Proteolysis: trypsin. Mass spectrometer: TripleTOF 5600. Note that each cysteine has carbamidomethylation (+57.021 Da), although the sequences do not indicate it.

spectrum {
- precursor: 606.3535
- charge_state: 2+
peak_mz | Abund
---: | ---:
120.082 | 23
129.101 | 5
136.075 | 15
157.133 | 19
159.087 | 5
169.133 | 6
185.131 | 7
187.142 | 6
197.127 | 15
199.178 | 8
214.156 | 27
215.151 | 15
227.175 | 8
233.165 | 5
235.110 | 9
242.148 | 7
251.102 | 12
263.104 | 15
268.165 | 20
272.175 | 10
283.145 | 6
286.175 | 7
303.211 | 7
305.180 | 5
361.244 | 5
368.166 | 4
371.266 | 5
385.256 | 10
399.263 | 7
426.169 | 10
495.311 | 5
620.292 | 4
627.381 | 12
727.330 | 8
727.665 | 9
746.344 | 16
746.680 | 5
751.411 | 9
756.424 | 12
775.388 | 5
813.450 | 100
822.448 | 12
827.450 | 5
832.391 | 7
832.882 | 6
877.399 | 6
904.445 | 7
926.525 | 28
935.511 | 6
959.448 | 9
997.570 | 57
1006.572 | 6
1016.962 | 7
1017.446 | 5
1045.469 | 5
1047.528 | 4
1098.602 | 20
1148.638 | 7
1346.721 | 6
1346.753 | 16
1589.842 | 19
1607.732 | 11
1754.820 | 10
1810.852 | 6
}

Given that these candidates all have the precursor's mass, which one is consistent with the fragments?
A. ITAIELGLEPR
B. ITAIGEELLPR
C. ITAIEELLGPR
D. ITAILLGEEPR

Best fit: B

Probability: 99%
Annotated peaks:
y2: 272.175
y3: 385.256
y5: 627.381
y6: 756.424
y7: 813.450
y8: 926.525
y9: 997.570
y10: 1098.602
b3: 286.175
b4: 399.263
b8: 827.450
b2-H2O: 197.127
b3-H2O: 268.165
a2: 187.142
a4: 371.266
internal LL: 227.175
internal AIG: 242.148